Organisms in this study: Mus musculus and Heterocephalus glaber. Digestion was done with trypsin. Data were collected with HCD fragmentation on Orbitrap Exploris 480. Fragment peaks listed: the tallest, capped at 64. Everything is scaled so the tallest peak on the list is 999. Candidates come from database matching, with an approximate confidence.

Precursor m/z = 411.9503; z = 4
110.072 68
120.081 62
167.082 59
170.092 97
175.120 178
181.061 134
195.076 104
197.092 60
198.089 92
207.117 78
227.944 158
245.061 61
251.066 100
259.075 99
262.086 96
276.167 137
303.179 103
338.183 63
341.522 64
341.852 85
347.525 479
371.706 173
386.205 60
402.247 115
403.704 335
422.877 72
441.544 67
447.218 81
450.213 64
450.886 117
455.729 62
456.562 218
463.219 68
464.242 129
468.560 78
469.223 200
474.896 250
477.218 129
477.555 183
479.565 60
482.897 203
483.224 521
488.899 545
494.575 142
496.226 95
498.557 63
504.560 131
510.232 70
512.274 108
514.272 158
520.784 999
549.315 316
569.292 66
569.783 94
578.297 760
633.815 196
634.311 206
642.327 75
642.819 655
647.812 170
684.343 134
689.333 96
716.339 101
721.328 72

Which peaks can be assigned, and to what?
110.072 imm(H); 175.120 y1; 197.092 b2-NH3; 207.117 y3^2; 262.086 internal-NM[Oxidation]; 276.167 y2; 347.525 y8^3; 455.729 y7-NH3^2; 464.242 y7^2; 512.274 y8-NH3^2; 514.272 y4; 520.784 y8^2; 569.292 y9-H2O^2; 569.783 y9-NH3^2; 578.297 y9^2; 633.815 y10-H2O^2; 634.311 y10-NH3^2; 642.327 y5; 642.819 y10^2; 684.343 y11-CH4SO^2; 716.339 y11^2

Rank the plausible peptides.
VNM[Oxidation]EDLREQTHTR
P(correct): 99%
Lower-ranked matches: nothing close